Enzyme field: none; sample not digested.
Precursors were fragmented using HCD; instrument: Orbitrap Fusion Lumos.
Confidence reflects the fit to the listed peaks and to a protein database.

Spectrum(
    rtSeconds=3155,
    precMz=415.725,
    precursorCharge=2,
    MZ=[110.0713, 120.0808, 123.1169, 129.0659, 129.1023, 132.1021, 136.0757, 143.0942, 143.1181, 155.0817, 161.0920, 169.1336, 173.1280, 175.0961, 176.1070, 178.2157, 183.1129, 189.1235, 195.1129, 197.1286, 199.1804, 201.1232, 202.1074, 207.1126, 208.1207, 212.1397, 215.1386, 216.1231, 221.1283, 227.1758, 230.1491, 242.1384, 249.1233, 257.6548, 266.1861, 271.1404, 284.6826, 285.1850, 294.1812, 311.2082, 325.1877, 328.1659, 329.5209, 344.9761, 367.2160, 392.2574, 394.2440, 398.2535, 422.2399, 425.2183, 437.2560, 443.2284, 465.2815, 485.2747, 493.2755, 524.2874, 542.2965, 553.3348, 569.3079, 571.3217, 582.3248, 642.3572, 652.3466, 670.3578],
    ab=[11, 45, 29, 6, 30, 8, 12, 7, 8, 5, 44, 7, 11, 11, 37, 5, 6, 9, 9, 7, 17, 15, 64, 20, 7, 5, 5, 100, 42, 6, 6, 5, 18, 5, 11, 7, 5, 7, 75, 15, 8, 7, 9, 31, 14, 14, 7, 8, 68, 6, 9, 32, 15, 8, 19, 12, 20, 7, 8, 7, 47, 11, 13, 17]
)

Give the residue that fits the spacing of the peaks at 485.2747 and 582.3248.
It works out to 97.0501, which fits proline (P) (residue mass 97.0528).

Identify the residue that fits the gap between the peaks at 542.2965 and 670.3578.
A difference of 128.0613 is observed; it matches glutamine (Q), residue mass 128.0586.

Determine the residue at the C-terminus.
A, alanine.

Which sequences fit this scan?
FTPPVQAA (0.98)

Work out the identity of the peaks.
161.0920 y2, 485.2747 y5, 582.3248 y6, 249.1233 b2, 443.2284 b4, 542.2965 b5, 670.3578 b6, 271.1404 y3-H2O, 328.1659 b3-H2O, 425.2183 b4-H2O, 524.2874 b5-H2O, 652.3466 b6-H2O, 221.1283 a2, 642.3572 a6, 294.1812 int PPV, 325.1877 int PVQ, 422.2399 int PPVQ, 493.2755 int PPVQA, 120.0808 imm(F)